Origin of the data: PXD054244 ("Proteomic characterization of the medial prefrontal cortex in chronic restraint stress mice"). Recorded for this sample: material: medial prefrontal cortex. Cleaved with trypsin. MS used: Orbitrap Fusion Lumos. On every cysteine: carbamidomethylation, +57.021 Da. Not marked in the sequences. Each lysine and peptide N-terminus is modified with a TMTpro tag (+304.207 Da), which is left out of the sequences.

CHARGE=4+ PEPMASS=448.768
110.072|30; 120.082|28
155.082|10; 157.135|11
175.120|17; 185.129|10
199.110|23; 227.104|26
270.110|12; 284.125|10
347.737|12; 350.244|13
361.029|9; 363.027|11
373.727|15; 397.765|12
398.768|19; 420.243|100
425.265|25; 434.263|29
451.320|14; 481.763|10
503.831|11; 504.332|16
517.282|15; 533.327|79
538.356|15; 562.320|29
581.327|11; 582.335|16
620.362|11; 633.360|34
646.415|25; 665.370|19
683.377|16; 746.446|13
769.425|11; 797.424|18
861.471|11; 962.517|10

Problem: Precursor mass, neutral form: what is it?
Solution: 1791.043 Da, the result of (m/z minus 1.00728) times 4.

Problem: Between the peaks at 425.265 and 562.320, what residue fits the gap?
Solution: Delta = 137.055; match: histidine (H) (residue mass 137.059).

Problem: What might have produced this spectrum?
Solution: DIILATDLAHHLR, confident, 99%

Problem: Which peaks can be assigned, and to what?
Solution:
175.120 → y1
425.265 → y3
562.320 → y4
633.360 → y5
746.446 → y6
373.727 → y6(2+)
861.471 → y7
962.517 → y8
481.763 → y8(2+)
517.282 → y9(2+)
420.243 → b1
533.327 → b2
646.415 → b3
157.135 → internal LA-CO
185.129 → internal LA
110.072 → imm H

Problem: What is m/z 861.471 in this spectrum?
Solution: It is y7 at m/z 861.471: the last 7 residues (DLAHHLR), charge 1+.

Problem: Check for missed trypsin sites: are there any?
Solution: None.